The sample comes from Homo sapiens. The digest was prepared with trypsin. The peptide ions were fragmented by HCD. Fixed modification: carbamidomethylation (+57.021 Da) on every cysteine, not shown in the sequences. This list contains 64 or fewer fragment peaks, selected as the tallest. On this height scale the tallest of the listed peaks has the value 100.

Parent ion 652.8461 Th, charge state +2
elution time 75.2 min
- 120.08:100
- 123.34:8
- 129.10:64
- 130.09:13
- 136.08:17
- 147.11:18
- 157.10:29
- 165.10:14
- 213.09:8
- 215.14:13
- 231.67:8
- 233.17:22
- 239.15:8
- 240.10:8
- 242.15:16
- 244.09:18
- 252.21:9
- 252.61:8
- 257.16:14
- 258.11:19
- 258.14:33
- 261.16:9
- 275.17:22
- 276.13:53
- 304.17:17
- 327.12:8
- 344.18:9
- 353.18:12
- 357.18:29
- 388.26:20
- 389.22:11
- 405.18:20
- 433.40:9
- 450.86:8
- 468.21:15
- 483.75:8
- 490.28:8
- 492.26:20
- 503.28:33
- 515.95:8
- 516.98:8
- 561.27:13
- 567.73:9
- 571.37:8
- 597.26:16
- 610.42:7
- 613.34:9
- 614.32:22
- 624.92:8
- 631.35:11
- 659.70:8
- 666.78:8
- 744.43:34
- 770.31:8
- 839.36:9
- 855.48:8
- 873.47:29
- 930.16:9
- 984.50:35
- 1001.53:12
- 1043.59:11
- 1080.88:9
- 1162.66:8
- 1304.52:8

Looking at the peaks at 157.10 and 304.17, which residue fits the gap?
Measured gap 147.07 versus residue mass 147.07: a match to phenylalanine (F).

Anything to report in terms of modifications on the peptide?
Modified: yes (carbamylation on the N-terminus).

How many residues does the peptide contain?
Number of residues: 10.

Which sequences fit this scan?
1) (+43.01)-LFQELQDLQK, almost certain, 99%

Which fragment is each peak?
imm(F) 120.08
a1 129.10
int(FQ) 276.13
y8-NH3 984.50
y6 744.43
y2-NH3 258.14
y4 503.28
b1 157.10
y7 873.47
int(LQD) 357.18
y2 275.17
y5-NH3 614.32
int(FQE) 405.18
y8-H2O++ 492.26
y3 388.26
int(QE) 258.11
int(QD) 244.09
y1 147.11
b2 304.17
int(LQ) 242.15
y2-H2O 257.16
b4 561.27
y1-NH3 130.09
y8 1001.53
y5 631.35
y5-H2O 613.34
int(QE-H2O) 240.10

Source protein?
Rho guanine nucleotide exchange factor 10-like protein (ARHGEF10L, Q9HCE6), residues 652 to 661.